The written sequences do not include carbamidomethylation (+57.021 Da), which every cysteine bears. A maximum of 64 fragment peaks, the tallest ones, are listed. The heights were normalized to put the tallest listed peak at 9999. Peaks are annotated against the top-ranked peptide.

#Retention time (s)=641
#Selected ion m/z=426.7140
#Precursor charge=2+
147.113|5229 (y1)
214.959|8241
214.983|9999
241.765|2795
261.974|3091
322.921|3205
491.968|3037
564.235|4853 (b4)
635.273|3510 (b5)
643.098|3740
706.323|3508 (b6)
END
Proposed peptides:
- YREDAAK (prob. 95%)
Mods: none; Calculated mass: 851.4137 Da; Error: -0.3 ppm; Matched intensity: 33%; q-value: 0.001; Residues the ladder does not order: Y1-D4

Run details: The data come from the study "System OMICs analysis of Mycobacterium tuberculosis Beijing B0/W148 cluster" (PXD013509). organism=Mycobacterium tuberculosis. Recorded for this sample: material: cells; medium: Middlebrook 7H9 with OADC; extract: whole-cell lysate, in-gel trypsin digest. Digestion was done with trypsin. These spectra were measured on Q Exactive.